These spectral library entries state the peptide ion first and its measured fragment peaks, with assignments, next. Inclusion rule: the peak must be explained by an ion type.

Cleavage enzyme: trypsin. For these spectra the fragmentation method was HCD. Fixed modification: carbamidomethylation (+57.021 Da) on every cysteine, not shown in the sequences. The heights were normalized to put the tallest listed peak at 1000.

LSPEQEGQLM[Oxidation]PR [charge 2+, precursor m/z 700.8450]
173.129: 858 [a2]
175.119: 895 [y1]
201.124: 684 [b2]
272.173: 635 [y2]
314.135: 482 [internal SPE]
355.162: 438 [internal PEQ]
409.209: 353 [b4-18]
419.206: 381 [y3]
532.293: 501 [y4]
600.789: 481 [y10^2+]
653.373: 485 [y6-64]
717.372: 1000 [y6]
782.416: 357 [y7-64]
846.414: 640 [y7]
910.476: 638 [y8-64]
974.471: 831 [y8]
1103.515: 432 [y9]
Reliability: 0.99

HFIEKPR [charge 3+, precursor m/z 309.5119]
102.056: 103 [immonium E]
110.072: 881 [immonium H]
120.081: 195 [immonium F]
136.590: 73 [y2^2+]
158.093: 126 [y1-17]
175.119: 851 [y1]
255.145: 136 [y2-17]
257.140: 302 [a2]
272.172: 1000 [y2]
285.135: 583 [b2]
380.209: 435 [b3-18]
398.219: 118 [b3]
400.267: 122 [y3]
511.298: 78 [y4-18]
529.310: 119 [y4]
Reliability: 0.99